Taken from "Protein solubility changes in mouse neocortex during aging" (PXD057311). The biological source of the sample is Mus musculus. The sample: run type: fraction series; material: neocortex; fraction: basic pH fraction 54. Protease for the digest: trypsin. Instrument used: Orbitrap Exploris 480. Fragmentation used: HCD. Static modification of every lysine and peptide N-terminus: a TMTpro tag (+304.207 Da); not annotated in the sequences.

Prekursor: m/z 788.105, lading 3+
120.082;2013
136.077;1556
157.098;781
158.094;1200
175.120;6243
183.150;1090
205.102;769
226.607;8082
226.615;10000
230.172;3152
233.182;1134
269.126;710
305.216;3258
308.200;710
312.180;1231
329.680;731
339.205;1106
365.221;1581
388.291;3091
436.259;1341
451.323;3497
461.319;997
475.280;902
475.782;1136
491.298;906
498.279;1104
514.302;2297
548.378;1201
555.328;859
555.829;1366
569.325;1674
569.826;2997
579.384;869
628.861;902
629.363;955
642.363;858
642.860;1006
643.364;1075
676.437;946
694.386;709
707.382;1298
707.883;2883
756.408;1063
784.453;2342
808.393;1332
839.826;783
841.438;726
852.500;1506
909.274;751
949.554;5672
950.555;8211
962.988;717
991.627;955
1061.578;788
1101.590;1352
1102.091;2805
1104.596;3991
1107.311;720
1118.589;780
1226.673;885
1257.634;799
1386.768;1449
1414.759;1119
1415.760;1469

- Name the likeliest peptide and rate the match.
  1. RPPPEQQFEPPLQPLER 0.99

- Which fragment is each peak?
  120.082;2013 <imm(F)>
136.077;1556 <?>
157.098;781 <?>
158.094;1200 <y1-NH3>
175.120;6243 <y1>
183.150;1090 <?>
205.102;769 <?>
226.607;8082 <?>
226.615;10000 <?>
230.172;3152 <?>
233.182;1134 <?>
269.126;710 <?>
305.216;3258 <tag ion>
308.200;710 <internal-PPL>
312.180;1231 <?>
329.680;731 <?>
339.205;1106 <internal-PLQ>
365.221;1581 <?>
388.291;3091 <?>
436.259;1341 <internal-PPLQ>
451.323;3497 <?>
461.319;997 <b1>
475.280;902 <y8++>
475.782;1136 <?>
491.298;906 <?>
498.279;1104 <?>
514.302;2297 <y4>
548.378;1201 <?>
555.328;859 <?>
555.829;1366 <?>
569.325;1674 <b7++>
569.826;2997 <?>
579.384;869 <?>
628.861;902 <?>
629.363;955 <?>
642.363;858 <y5>
642.860;1006 <b8++>
643.364;1075 <b8++ 13C>
676.437;946 <?>
694.386;709 <?>
707.382;1298 <b9++>
707.883;2883 <?>
756.408;1063 <?>
784.453;2342 <?>
808.393;1332 <?>
839.826;783 <?>
841.438;726 <?>
852.500;1506 <y7>
909.274;751 <?>
949.554;5672 <y8>
950.555;8211 <?>
962.988;717 <?>
991.627;955 <?>
1061.578;788 <y9-NH3>
1101.590;1352 <?>
1102.091;2805 <?>
1104.596;3991 <?>
1107.311;720 <?>
1118.589;780 <?>
1226.673;885 <?>
1257.634;799 <?>
1386.768;1449 <?>
1414.759;1119 <?>
1415.760;1469 <?>